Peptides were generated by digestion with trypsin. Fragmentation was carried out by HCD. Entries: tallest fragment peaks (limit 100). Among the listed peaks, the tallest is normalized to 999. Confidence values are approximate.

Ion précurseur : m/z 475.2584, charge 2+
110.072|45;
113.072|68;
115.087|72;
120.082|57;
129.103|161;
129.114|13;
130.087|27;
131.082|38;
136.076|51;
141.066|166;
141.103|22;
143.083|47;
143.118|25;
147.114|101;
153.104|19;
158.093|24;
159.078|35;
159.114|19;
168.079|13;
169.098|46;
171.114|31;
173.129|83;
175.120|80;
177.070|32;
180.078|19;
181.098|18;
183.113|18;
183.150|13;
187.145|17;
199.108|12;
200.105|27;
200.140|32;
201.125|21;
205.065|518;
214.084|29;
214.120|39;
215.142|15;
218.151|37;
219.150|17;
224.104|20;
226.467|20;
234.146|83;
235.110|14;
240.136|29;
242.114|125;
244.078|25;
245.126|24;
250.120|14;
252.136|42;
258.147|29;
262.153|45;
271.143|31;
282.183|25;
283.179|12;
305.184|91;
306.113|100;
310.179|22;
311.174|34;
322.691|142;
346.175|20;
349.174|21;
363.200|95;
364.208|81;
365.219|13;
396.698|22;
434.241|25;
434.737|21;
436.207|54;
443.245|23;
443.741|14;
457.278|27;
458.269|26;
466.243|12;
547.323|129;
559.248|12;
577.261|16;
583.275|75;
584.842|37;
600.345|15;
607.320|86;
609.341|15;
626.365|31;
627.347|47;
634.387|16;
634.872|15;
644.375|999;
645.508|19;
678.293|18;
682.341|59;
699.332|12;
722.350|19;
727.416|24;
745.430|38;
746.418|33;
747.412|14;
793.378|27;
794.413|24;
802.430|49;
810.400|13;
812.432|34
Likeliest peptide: KVDPFTSR (confidence 90%)
Modifications: none
Elemental formula: C42H68N12O13
Monoisotopic mass: 948.5029 Da
Intensity explained: 9%
Cleavages seen: 5 of 7
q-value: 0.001
Order not shown by the fragments: K1-V2, P4-F5
Assignments: y1 = 175.12 | y2 = 262.15 | y3 = 363.20 | y5 = 607.32 | y6 = 722.35 | y1-17 = 158.09 | y2-17 = 245.13 | y3-17 = 346.18 | imm. F = 120.08 | imm. R = 129.11